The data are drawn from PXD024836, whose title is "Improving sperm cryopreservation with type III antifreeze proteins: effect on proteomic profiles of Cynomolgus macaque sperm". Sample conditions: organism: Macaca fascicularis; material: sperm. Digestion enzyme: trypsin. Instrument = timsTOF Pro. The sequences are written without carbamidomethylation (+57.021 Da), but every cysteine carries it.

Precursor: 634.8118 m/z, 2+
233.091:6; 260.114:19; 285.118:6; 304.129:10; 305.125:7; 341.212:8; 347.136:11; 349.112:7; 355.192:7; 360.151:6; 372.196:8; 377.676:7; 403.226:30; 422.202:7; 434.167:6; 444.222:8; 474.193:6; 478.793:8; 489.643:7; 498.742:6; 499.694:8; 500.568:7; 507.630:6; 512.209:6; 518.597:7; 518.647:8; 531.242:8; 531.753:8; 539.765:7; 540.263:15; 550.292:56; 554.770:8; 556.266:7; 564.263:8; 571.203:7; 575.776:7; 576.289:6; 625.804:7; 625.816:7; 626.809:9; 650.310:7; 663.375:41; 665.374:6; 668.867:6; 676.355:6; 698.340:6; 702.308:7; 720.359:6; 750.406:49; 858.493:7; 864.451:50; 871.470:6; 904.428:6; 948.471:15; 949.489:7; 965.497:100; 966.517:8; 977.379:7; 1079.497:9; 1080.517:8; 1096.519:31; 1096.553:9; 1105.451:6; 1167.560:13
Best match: TAMTNSLFIDR (confidence 99%)
Modified residues: none; Elemental formula: C54H89N15O18S; Theoretical neutral mass: 1267.6231 Da; Specificity: one end was not made by the enzyme; Residues whose order the peaks leave open: A2-M3, I9-R11
Ions assigned:
233.091 int MT
304.129 b3
347.136 int MTN
403.226 y3
434.167 int MTNS
539.765 y9-H2O^2
540.263 y9-NH3^2
550.292 y4
575.776 y10-NH3^2
625.804 precursor-H2O^2
663.375 y5
702.308 b7-NH3
750.406 y6
864.451 y7
948.471 y8-NH3
965.497 y8
1079.497 y9-NH3
1167.560 y10